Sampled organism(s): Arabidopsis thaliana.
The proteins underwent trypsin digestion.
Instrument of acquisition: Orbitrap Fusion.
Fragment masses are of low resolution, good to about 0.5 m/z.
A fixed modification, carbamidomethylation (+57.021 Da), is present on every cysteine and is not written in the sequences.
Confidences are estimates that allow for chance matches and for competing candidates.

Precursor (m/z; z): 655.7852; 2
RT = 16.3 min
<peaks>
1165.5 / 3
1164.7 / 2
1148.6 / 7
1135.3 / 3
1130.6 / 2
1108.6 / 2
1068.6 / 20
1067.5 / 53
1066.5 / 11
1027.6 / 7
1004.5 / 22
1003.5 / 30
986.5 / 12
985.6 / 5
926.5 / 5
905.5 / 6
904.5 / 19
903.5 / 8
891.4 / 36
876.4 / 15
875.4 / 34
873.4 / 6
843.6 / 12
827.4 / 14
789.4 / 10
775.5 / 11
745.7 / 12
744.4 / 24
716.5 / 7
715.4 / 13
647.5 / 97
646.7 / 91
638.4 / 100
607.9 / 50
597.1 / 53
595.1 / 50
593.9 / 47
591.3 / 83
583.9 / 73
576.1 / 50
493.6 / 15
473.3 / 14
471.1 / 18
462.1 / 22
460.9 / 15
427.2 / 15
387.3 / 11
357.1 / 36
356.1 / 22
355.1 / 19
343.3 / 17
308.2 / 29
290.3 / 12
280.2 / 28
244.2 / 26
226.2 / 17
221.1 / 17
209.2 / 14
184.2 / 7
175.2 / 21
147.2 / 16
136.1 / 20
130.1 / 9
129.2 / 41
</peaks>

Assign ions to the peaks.
y1-H2O = 129.2, y1 = 147.2, y2-H2O = 226.2, y2 = 244.2, a2 = 280.2, b2 = 308.2, y9^2 = 576.1, precursor-H2O^2 = 646.7, y6 = 715.4, y6 isotope = 716.5, y7 = 875.4, y7 isotope = 876.4, y8-H2O = 985.6, y8-NH3 = 986.5, y8 = 1003.5, y8 isotope = 1004.5, b8 = 1067.5, b8 isotope = 1068.6, b9 = 1164.7

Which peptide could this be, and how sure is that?
CFQCDEARPK
Confidence in the match: 99%

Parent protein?
Zinc finger protein VAR3, chloroplastic (VAR3, Q8S9K3), residues 296 to 305; the same sequence is also encoded elsewhere (other genes: 3).